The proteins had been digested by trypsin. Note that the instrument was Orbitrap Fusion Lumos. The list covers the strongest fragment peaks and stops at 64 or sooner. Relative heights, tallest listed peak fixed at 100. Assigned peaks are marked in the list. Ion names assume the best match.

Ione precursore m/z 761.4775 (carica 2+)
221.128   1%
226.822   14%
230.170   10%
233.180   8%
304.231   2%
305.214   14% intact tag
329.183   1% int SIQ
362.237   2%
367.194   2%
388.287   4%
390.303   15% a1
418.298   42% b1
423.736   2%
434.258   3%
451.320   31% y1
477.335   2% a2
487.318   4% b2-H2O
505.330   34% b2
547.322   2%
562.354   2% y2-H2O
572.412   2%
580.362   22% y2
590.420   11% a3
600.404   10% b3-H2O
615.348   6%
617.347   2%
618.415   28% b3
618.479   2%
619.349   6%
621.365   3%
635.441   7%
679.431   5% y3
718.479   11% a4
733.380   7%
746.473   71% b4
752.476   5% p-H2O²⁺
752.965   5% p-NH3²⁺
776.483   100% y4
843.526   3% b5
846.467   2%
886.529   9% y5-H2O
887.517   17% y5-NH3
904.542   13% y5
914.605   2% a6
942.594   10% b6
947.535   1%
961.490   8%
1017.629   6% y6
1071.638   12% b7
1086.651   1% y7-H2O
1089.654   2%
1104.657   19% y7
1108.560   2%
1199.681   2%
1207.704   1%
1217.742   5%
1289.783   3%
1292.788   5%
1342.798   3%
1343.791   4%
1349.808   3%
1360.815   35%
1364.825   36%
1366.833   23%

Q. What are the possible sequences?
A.
  (+304.21)-LSIQPVEK(+304.21) (99%)

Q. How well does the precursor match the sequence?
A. The computed m/z is 761.4784; the error is therefore -1.2 ppm.